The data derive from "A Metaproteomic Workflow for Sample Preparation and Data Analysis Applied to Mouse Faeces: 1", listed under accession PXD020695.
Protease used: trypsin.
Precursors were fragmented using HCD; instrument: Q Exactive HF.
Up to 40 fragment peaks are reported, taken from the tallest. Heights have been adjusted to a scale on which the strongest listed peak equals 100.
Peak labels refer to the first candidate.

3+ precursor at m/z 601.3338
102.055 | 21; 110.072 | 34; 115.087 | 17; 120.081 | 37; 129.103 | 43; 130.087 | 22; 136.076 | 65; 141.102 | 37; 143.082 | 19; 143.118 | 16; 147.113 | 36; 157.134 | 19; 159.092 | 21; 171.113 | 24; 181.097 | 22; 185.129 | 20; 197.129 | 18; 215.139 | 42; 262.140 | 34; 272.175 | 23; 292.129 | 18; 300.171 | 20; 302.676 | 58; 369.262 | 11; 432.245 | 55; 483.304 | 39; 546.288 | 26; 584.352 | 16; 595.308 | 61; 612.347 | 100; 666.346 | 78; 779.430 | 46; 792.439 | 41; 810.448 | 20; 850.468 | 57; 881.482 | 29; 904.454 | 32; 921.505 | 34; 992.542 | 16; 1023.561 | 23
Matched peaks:
147.11	y1
262.14	y2
432.25	y4
595.31	y5
666.35	y6
779.43	y7
850.47	y8
921.51	y9
992.54	y10
369.26	b3
483.30	b4
612.35	b5
810.45	b7
881.48	b8
1023.56	b10
129.10	y1-H2O
130.09	y1-NH3
792.44	b7-H2O
584.35	a5
115.09	internal AA-CO
143.08	internal AA
143.12	internal GL-CO
157.13	internal AL-CO
171.11	internal GL
185.13	internal AL
292.13	internal AYG
102.06	immonium E
136.08	immonium Y
Top candidate: RIVNEPTAAALAYGLDK
Posterior probability: 99%
Next best: nothing close
Modifications: none
Chemical formula: C80H132N22O25
Error: +3.4 ppm
Explained intensity: 73%
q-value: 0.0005
Precursor neutral mass: 1800.980 Da
Order taken from the database: R1-V3, P6-T7, G14-L15